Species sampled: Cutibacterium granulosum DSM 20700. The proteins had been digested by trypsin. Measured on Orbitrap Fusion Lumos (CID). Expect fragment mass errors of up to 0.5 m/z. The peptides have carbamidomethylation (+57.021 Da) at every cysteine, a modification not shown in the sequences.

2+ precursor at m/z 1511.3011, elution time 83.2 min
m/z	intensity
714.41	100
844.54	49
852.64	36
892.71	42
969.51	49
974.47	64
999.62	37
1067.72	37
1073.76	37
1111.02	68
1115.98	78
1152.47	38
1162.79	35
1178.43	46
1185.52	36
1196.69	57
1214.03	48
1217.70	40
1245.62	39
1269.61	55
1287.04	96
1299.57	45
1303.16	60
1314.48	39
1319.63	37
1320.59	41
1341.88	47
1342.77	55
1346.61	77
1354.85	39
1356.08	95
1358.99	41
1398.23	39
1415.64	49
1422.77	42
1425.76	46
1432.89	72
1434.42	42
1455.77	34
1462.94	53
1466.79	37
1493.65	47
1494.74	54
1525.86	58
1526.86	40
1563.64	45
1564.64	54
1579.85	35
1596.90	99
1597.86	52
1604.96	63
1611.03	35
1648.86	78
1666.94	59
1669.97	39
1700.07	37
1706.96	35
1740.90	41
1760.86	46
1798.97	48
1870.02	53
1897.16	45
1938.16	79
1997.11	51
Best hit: SLGSANAINVVQATVAALQQLEEPEEIAR
Certainty: possible
Also possible: VGRRVDM[Oxidation]IVPADVTAMIAGTGEMLALYR (unlikely)
Different peptides fit this precursor.
Precursor neutral mass: 3020.588 Da
Labelled peaks (first sequence): 1341.88 y11, 1525.86 y13, 1596.90 y14, 1425.76 b15, 714.41 y6 or b8, 1526.86 y13 iso1, 1597.86 y14 iso1